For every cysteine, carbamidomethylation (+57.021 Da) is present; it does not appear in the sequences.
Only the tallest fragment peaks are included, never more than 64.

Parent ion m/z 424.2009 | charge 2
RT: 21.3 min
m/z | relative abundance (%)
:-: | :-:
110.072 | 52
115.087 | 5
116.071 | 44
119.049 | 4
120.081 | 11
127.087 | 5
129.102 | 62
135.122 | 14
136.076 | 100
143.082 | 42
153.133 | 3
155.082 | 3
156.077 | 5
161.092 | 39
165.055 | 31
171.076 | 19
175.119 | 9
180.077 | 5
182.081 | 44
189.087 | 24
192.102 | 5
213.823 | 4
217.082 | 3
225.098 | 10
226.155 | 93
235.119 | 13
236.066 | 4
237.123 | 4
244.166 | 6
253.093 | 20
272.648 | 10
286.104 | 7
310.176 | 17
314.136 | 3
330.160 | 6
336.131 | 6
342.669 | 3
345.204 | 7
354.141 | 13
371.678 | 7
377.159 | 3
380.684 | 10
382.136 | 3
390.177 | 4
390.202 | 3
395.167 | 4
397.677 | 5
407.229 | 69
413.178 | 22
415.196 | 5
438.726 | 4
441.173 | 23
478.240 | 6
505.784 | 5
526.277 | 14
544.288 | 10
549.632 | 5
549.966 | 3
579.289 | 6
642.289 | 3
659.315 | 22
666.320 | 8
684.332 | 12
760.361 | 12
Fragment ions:
  110.072 H immonium
  136.076 Y immonium
  161.092 a2+
  171.076 b2-H2O+
  182.081 y1+
  189.087 b2+
  217.082 int. TD
  225.098 int. DH-CO
  226.155 int. PK
  235.119 int. HP
  253.093 int. DH
  272.648 y4++
  286.104 b3-H2O+
  310.176 y2+
  330.160 y5++
  336.131 int. TDH-H2O
  354.141 int. TDH
  371.678 y6-H2O++
  380.684 y6++
  390.202 y3-NH3+
  407.229 y3+
  413.178 a4+
  415.196 precursor-H2O++
  441.173 b4+
  478.240 int. DHPK
  526.277 y4-H2O+
  544.288 y4+
  642.289 y5-NH3+
  659.315 y5+
  666.320 b6+
  760.361 y6+
Candidates, best first: {"STDHPKY": "99%"}
Theoretical neutral mass: 846.3872 Da | Mass error: +0.1 ppm | Intensity explained: 67% | Bond coverage: 6 of 6 | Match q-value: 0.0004 | Termini: one end was not made by the enzyme

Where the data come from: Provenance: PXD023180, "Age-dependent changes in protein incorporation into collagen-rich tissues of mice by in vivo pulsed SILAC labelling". The sample was prepared from Mus musculus. Sample conditions: treatment: pulsed SILAC heavy lysine diet. Digestion: trypsin. Fragmentation by HCD.